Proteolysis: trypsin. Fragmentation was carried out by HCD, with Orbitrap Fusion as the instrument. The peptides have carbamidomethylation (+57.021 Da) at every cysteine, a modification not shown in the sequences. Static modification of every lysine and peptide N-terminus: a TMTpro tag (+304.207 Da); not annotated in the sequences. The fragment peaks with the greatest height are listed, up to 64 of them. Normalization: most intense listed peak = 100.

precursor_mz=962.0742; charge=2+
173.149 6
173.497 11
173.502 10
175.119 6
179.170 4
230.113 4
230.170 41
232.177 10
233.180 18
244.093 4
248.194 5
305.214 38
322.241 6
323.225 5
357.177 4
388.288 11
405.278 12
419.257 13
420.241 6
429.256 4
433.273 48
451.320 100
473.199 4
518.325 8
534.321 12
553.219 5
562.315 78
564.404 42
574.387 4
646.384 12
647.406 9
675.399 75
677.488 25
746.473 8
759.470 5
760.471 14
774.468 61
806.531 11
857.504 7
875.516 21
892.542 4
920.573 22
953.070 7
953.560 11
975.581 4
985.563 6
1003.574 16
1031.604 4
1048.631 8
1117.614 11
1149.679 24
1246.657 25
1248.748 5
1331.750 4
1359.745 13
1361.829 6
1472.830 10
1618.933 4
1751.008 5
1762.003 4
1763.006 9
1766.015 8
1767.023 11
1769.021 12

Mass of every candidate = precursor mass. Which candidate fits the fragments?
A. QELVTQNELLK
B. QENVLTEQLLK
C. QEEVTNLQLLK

Candidate A, QELVTQNELLK. Matched b and y fragment ions: 19 for A, 10 for B and 9 for C.

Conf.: 99%
Peak assignments: 230.11 int TQ | 244.09 int NE | 305.21 cleaved tag | 357.18 int NEL | 405.28 a1 | 433.27 b1 | 451.32 y1 | 473.20 int TQNE | 534.32 a2 | 562.32 b2 | 564.40 y2 | 647.41 a3 | 675.40 b3 | 677.49 y3 | 746.47 a4 | 774.47 b4 | 806.53 y4 | 857.50 b5-H2O | 875.52 b5 | 920.57 y5 | 953.07 precursor-H2O²⁺ | 953.56 precursor-NH3²⁺ | 975.58 a6 | 985.56 b6-H2O | 1003.57 b6 | 1031.60 y6-NH3 | 1048.63 y6 | 1117.61 b7 | 1149.68 y7 | 1246.66 b8 | 1248.75 y8 | 1331.75 a9 | 1359.75 b9 | 1361.83 y9 | 1472.83 b10